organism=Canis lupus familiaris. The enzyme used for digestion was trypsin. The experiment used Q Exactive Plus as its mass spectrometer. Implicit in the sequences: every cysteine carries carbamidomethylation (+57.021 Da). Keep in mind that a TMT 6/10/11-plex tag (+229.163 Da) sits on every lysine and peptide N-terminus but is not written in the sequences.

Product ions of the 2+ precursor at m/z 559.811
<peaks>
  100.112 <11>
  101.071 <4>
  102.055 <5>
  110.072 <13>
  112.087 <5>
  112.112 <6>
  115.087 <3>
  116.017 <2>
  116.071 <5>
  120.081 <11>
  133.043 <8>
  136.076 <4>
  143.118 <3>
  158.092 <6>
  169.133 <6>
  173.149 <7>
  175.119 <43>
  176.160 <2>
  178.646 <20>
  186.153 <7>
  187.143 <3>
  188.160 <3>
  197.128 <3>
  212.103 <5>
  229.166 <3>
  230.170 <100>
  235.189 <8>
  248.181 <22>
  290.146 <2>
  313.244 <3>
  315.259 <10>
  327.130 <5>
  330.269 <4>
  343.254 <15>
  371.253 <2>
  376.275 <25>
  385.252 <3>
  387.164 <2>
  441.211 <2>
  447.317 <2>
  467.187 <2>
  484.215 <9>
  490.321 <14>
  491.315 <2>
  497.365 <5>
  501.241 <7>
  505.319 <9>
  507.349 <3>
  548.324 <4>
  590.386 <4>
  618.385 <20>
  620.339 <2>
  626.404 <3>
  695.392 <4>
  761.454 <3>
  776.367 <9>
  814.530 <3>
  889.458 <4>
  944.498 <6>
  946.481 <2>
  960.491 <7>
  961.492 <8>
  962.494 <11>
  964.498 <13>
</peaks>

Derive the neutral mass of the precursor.
The calculation (m/z − 1.00728) × 2 returns 1117.607 Da.

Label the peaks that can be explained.
* 101.07 = imm. Q
* 112.09 = imm. R-NH3
* 120.08 = imm. F
* 158.09 = y1-NH3
* 175.12 = y1
* 230.17 = tag ion
* 290.15 = y2
* 315.26 = a1
* 327.13 = int PND
* 343.25 = b1
* 387.16 = y3-NH3
* 484.22 = y4-NH3
* 490.32 = b2
* 501.24 = y4
* 590.39 = a3
* 618.39 = b3
* 776.37 = y6
* 944.50 = b6

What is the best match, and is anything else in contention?
#1 LFQPNDR	probable, 95%

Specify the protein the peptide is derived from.
Complement factor I (CFI, A0A8I3Q318), residues 476 to 482.